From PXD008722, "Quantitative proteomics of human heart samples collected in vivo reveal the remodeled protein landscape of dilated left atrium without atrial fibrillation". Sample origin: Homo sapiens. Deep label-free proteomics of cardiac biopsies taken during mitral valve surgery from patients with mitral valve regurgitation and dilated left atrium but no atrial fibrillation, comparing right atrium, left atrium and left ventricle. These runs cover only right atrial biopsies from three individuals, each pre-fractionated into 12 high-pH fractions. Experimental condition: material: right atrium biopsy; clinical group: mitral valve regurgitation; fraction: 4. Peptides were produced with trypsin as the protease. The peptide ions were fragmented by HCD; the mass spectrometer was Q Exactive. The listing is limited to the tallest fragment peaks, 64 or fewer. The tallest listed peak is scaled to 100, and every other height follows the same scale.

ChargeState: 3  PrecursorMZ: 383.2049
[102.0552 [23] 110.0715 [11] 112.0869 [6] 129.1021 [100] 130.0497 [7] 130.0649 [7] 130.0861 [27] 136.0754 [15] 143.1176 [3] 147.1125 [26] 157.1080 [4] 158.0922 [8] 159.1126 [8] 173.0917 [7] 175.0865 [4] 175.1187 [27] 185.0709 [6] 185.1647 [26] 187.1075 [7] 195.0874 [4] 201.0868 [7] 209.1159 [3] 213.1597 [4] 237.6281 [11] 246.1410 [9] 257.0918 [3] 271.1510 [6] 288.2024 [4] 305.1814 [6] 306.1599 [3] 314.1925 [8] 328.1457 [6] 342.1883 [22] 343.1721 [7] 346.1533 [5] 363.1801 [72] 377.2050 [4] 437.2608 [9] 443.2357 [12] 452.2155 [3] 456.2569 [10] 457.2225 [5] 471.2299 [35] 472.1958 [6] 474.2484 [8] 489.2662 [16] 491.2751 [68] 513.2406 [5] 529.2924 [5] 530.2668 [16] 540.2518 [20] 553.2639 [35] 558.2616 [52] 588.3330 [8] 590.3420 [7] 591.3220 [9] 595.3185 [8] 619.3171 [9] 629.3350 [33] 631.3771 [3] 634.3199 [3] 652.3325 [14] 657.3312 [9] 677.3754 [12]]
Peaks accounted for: {"y3": 363.1801, "y4": 491.2751, "b5": 558.2616, "b4": 471.2299, "a6": 629.3350, "y1": 175.1187, "Imm-E": 102.0552, "b3": 342.1883, "b5-H2O": 540.2518, "a5": 530.2668, "a4": 443.2357, "y6": 677.3754, "y4-NH3^2": 237.6281, "b6": 657.3312, "y4^2": 246.1410, "y1-NH3": 158.0922, "a3": 314.1925, "int SV-CO": 159.1126, "y4-NH3": 474.2484, "int SV": 187.1075, "y5": 590.3420, "int AE-CO": 173.0917, "int AE": 201.0868, "Imm-R-NH3": 112.0869, "b2": 271.1510, "y3-NH3": 346.1533, "y1-H2O": 157.1080, "parent-H2O^3": 377.2050, "y2": 306.1599}
Shortlist:
1. RNAESVKGMR (0.99)
Modified residues: none; Chemical formula: C45H82N18O15S; Error: +0.1 ppm; Bonds covered: 8 of 9; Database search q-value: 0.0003; Observed mass: 1146.593 Da